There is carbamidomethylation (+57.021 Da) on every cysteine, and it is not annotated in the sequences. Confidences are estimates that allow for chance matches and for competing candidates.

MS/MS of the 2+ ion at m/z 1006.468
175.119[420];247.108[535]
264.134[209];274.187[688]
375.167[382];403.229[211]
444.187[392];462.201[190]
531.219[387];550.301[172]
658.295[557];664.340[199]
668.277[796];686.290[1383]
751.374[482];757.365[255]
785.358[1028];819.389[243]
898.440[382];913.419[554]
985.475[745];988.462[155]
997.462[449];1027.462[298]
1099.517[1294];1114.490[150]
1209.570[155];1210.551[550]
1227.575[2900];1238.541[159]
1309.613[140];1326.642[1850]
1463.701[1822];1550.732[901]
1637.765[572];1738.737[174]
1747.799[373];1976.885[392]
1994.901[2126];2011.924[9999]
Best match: (fo)-FAQSSHVQNSFSNFEVR [moderate]
Ions assigned: 2011.924 -> parent; 1227.575 -> y(10); 1326.642 -> y(11); 1463.701 -> y(12); 686.290 -> b(6); 1099.517 -> y(9); 785.358 -> b(7); 1550.732 -> y(13); 668.277 -> b(6)-H2O; 985.475 -> y(8); 274.187 -> y(2); 1637.765 -> y(14); 658.295 -> a(6); 913.419 -> b(8); 1210.551 -> y(10)-NH3; 247.108 -> b(2); 751.374 -> y(6); 997.462 -> parent-H2O^2; 175.119 -> y(1); 444.187 -> b(4)-H2O; 531.219 -> b(5)-H2O; 898.440 -> y(7); 375.167 -> b(3); 1027.462 -> b(9); 757.365 -> a(7); 819.389 -> y(14)^2; 403.229 -> y(3); 664.340 -> y(5); 462.201 -> b(4); 1738.737 -> b(15); 550.301 -> y(4); 1209.570 -> y(10)-H2O; 1114.490 -> b(10); 1309.613 -> y(11)-NH3

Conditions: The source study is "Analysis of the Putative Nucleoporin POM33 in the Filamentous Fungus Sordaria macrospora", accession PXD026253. The sample derives from Sordaria macrospora. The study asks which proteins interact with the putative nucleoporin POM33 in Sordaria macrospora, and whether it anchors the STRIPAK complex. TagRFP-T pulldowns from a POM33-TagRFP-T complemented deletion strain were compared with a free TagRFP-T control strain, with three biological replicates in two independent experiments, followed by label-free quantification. The sample: material: mycelium; medium: biomalt maize medium (BMM), liquid; time: 3 days growth; extract: anti-TagRFP-T pulldown, in-gel tryptic digest. Protease for the digest: trypsin. Data were collected on Q Exactive HF. Note that fragments of known charge are reported as if singly charged.